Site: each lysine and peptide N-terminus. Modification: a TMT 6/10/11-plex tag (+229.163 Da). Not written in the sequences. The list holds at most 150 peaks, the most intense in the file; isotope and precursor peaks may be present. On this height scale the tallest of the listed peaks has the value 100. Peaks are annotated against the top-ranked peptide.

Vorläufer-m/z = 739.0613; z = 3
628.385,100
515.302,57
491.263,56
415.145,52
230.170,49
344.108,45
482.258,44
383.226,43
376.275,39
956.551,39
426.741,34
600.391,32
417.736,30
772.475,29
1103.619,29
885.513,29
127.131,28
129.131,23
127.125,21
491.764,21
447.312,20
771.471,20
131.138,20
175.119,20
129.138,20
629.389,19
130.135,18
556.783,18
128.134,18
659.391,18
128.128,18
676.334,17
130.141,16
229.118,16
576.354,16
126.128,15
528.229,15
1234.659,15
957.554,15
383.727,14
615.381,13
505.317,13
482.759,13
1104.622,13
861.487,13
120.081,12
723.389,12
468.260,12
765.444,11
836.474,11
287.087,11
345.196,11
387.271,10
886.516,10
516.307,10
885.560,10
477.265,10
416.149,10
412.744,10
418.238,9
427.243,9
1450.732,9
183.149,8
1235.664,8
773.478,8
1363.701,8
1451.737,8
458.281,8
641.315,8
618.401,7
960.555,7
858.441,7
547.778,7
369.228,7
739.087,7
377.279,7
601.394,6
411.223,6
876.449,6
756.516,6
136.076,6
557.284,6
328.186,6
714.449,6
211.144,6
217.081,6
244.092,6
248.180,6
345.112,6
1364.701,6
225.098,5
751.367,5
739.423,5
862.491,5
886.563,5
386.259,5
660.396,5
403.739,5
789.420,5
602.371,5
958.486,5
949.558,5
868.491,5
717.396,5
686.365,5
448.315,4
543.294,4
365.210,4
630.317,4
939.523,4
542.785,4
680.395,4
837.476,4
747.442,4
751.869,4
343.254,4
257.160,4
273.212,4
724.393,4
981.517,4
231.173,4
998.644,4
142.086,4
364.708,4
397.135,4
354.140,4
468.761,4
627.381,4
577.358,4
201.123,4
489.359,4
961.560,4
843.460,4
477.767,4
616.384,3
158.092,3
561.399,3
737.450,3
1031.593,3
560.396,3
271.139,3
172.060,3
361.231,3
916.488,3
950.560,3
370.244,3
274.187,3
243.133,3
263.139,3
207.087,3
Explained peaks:
m/z 120.081: F immonium
m/z 126.128: reporter ion
m/z 127.125: reporter ion
m/z 127.131: reporter ion
m/z 128.128: reporter ion
m/z 128.134: reporter ion
m/z 129.131: reporter ion
m/z 129.138: reporter ion
m/z 130.135: reporter ion
m/z 130.141: reporter ion
m/z 131.138: reporter ion
m/z 158.092: y1-NH3
m/z 175.119: y1
m/z 201.123: internal VE-CO
m/z 207.087: internal HS-H2O
m/z 217.081: internal SE
m/z 225.098: internal HS
m/z 229.118: internal VE
m/z 230.170: intact tag
m/z 231.173: intact tag+i
m/z 243.133: internal EL
m/z 257.160: y2-NH3
m/z 271.139: internal NGV
m/z 274.187: y2
m/z 328.186: internal VVE
m/z 345.196: b1
m/z 354.140: internal HSE
m/z 370.244: y3-NH3
m/z 383.226: b5²⁺
m/z 383.727: b5²⁺+i
m/z 387.271: y3
m/z 417.736: b6-H2O²⁺
m/z 418.238: b6-H2O²⁺+i
m/z 426.741: b6²⁺
m/z 427.243: b6²⁺+i
m/z 458.281: b2
m/z 482.258: b7-H2O²⁺
m/z 482.759: b7-H2O²⁺+i
m/z 491.263: b7²⁺
m/z 491.764: b7²⁺+i
m/z 515.302: b3
m/z 516.307: b3+i
m/z 547.778: b8-H2O²⁺
m/z 556.783: b8²⁺
m/z 557.284: b8²⁺+i
m/z 600.391: a4
m/z 601.394: a4+i
m/z 615.381: y5
m/z 616.384: y5+i
m/z 628.385: b4
m/z 629.389: b4+i
m/z 630.317: b9²⁺
m/z 714.449: y6
m/z 737.450: a5
m/z 751.367: b12²⁺
m/z 751.869: b12²⁺+i
m/z 765.444: b5
m/z 771.471: y7
m/z 868.491: y8-NH3
m/z 885.513: y8
m/z 886.516: y8+i
m/z 939.523: y9-NH3
m/z 956.551: y9
m/z 957.554: y9+i
m/z 981.517: b7
m/z 1103.619: y10
m/z 1104.622: y10+i
m/z 1234.659: y11
m/z 1235.664: y11+i
m/z 1363.701: y12
m/z 1364.701: y12+i
m/z 1450.732: y13
m/z 1451.737: y13+i
Candidates:
- DLGIHSEMFANGVVELVR, 99%
Mods: only the fixed ones | Elemental formula: C95[13C]4H160N25[15N]O29S | Calculated mass: 2214.1670 Da | Precursor error: -2.2 ppm | Bonds covered: 16 of 17 | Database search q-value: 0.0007 | Protein match: GM14349p (anon-WO0153538.36, Q9VAC1) | Residues: 272-289 | Observed mass: 2214.162 Da | Order taken from the database: V14-E15

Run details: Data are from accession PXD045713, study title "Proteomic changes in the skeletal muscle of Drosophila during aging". organism=Drosophila melanogaster. Experimental condition: run type: fraction series; strain: w1118; material: thorax (skeletal muscle), male; mixed conditions: age 1 week and 8 weeks; fraction: 7. The protein sample was treated with trypsin for digestion. Run on Orbitrap Fusion, fragmented with HCD.